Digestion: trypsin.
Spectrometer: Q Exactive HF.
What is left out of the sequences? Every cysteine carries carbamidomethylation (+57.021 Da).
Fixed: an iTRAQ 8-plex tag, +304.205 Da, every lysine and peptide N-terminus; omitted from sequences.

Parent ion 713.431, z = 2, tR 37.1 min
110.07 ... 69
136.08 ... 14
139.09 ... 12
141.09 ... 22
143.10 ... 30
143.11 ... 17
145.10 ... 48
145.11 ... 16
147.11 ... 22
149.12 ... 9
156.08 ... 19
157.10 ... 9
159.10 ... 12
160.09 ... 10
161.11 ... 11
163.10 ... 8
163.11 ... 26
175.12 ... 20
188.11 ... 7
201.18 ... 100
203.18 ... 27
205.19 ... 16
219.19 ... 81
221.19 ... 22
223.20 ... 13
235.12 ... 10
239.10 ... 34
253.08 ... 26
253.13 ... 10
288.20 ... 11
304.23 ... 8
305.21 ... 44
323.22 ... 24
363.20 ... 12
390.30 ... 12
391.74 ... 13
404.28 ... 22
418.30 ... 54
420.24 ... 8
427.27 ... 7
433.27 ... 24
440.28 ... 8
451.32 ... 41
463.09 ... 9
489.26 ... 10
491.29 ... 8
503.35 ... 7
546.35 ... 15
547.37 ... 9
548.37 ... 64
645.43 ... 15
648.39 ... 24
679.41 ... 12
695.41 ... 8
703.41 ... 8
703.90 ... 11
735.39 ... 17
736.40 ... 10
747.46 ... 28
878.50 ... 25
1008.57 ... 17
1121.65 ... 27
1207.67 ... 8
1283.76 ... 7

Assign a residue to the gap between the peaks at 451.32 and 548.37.
A gap of 97.05 fits proline (P), residue mass 97.05.

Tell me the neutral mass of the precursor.
1424.847 Da. Working: subtract the proton mass 1.00728 from the m/z, then multiply by 2.

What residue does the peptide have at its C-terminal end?
Lysine (K)

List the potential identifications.
  ITEVMPK [strong]

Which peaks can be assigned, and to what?
tag ion = 305.21; a1 = 390.30; b1 = 418.30; y1 = 451.32; y2 = 548.37; b3 = 648.39; y3 = 679.41; b4 = 747.46; b5 = 878.50; y6 = 1008.57